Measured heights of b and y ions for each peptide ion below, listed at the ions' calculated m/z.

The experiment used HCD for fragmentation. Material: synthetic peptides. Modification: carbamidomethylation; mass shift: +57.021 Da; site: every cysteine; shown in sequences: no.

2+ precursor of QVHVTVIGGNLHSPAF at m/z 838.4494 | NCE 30
> 166.0863; 6 y1
> 228.1343; 7 b2
> 334.1761; 88 y3
> 365.1932; 100 b3
> 421.2082; 37 y4
> 446.2560; 22 b9^2
> 464.2616; 35 b4
> 503.2774; 4 b10^2
> 558.2671; 33 y5
> 565.3093; 20 b5
> 628.3489; 29 b12^2
> 664.3777; 20 b6
> 671.3511; 4 y6
> 671.8649; 20 b13^2
> 724.8859; 36 y14^2
> 755.9099; 9 b15^2
> 774.4201; 3 y15^2
> 777.4617; 17 b7
> 785.3940; 3 y7
> 842.4155; 6 y8
> 891.5047; 15 b9
> 899.4370; 27 y9
> 1005.5476; 11 b10
> 1012.5211; 30 y10
> 1111.5895; 13 y11
> 1118.6317; 15 b11
> 1212.6372; 52 y12
> 1255.6906; 7 b12
> 1311.7056; 21 y13
> 1342.7227; 13 b13
> 1448.7645; 9 y14

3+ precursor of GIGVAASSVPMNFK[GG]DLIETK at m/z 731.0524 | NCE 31
> 147.1128; 5 y1
> 171.1128; 25 b2
> 228.1343; 50 b3
> 248.1605; 16 y2
> 327.2027; 8 b4
> 377.2031; 11 y3
> 469.2769; 3 b6
> 490.2871; 6 y4
> 603.3712; 7 y5
> 611.3273; 3 y9^2
> 718.3981; 13 y6
> 725.3740; 100 y11^2
> 742.4094; 2 b9
> 774.9081; 9 y12^2
> 818.4242; 3 y13^2
> 851.4351; 2 b16^2
> 861.9402; 5 y14^2
> 897.4587; 5 y15^2
> 932.9773; 6 y16^2
> 1107.6045; 8 y8
> 1221.6473; 11 y9
> 1352.6879; 5 y10
> 1449.7406; 77 y11
> 1548.8091; 2 y12

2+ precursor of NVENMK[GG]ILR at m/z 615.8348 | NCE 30
> 175.1190; 16 y1
> 214.1186; 28 b2
> 288.2030; 12 y2
> 343.1612; 9 b3
> 401.2871; 14 y3
> 444.7578; 2 y6^2
> 457.2041; 3 b4
> 509.2791; 4 y7^2
> 558.8134; 14 y8^2
> 588.2446; 2 b5
> 643.4250; 17 y4
> 774.4655; 17 y5
> 888.5084; 44 y6
> 1017.5510; 100 y7

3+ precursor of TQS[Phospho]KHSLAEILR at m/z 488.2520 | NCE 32
> 175.1190; 19 y1
> 230.1135; 8 b2
> 263.1071; 19 b4^2
> 288.2030; 20 y2
> 301.1870; 3 y5^2
> 331.6365; 2 b5^2
> 401.2871; 27 y3
> 469.7745; 15 y8^2
> 530.3297; 41 y4
> 533.8220; 3 y9^2
> 601.3668; 100 y5
> 617.3212; 4 y10^2
> 714.4509; 19 y6
> 801.4828; 31 y7
> 938.5418; 12 y8

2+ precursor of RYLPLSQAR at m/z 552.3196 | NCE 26
> 175.1190; 87 y1
> 265.6579; 7 b4^2
> 320.1717; 10 b2
> 322.2000; 10 b5^2
> 365.7159; 11 b6^2
> 374.2146; 13 y3
> 433.2558; 56 b3
> 465.2638; 12 b8^2
> 671.3835; 63 y6
> 730.4246; 17 b6
> 784.4676; 33 y7
> 858.4832; 31 b7
> 929.5203; 55 b8
> 947.5309; 100 y8

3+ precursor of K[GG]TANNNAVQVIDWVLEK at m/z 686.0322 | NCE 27
> 147.1128; 9 y1
> 276.1554; 10 y2
> 344.1928; 5 b2
> 379.1830; 65 b6^2
> 389.2395; 18 y3
> 414.7016; 79 b7^2
> 451.7527; 5 y7^2
> 464.2358; 21 b8^2
> 488.3079; 11 y4
> 501.2870; 2 y8^2
> 528.2651; 30 b9^2
> 529.2729; 6 b4
> 565.3162; 13 y9^2
> 577.7993; 21 b10^2
> 614.8505; 4 y10^2
> 634.3413; 2 b11^2
> 643.3158; 18 b5
> 674.3872; 27 y5
> 691.8548; 2 b12^2
> 757.3588; 21 b6
> 784.8944; 3 b13^2
> 789.4141; 54 y6
> 828.3959; 96 b7
> 834.4286; 2 b14^2
> 902.4982; 97 y7
> 907.4758; 15 y16^2
> 927.4643; 37 b8
> 1001.5666; 69 y8
> 1055.5228; 17 b9
> 1129.6252; 100 y9
> 1228.6936; 21 y10
> 1299.7307; 3 y11

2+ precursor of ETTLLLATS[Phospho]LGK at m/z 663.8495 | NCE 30
> 147.1128; 12 y1
> 204.1343; 10 y2
> 231.0975; 14 b2
> 317.2183; 10 y3
> 332.1452; 22 b3
> 445.2293; 24 b4
> 484.2167; 13 y4
> 558.3134; 59 b5
> 585.2643; 11 y5
> 656.3015; 73 y6
> 671.3974; 55 b6
> 769.3856; 100 y7
> 843.4822; 56 b8
> 882.4696; 69 y8
> 995.5536; 17 y9
> 1096.6013; 20 y10
> 1123.5646; 5 b10

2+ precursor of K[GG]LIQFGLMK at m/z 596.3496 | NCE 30
> 147.1128; 17 y1
> 278.1533; 19 y2
> 356.2292; 23 b2
> 391.2374; 4 y3
> 448.2588; 18 y4
> 469.3133; 26 b3
> 595.3272; 29 y5
> 597.3719; 6 b4
> 723.3858; 37 y6
> 744.4403; 4 b5
> 801.4617; 7 b6
> 836.4698; 100 y7
> 914.5458; 11 b7
> 949.5540; 26 y8
> 1045.5863; 5 b8

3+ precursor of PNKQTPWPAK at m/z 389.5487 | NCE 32
> 147.1128; 54 y1
> 158.1050; 3 y3^2
> 212.1030; 16 b2
> 218.1499; 25 y2
> 234.6319; 2 b4^2
> 285.1557; 4 b5^2
> 299.6710; 10 y5^2
> 315.2027; 100 y3
> 340.1979; 9 b3
> 426.7218; 3 b7^2
> 468.2565; 7 b4
> 501.2820; 16 y4
> 535.2931; 2 y9^2
> 569.3042; 3 b5
> 598.3348; 13 y5
> 666.3569; 3 b6
> 699.3824; 5 y6
> 827.4410; 2 y7

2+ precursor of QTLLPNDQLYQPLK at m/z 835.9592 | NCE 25
> 147.1128; 2 y1
> 230.1135; 20 b2
> 343.1976; 31 b3
> 357.2496; 18 y3
> 456.2816; 24 b4
> 485.3082; 4 y4
> 608.3220; 39 y10^2
> 648.3715; 4 y5
> 664.8641; 8 y11^2
> 761.4556; 2 y6
> 889.5142; 3 y7
> 1004.5411; 2 y8
> 1118.5841; 3 y9
> 1215.6368; 100 y10
> 1314.6688; 2 b11
> 1328.7208; 12 y11
> 1441.8049; 6 y12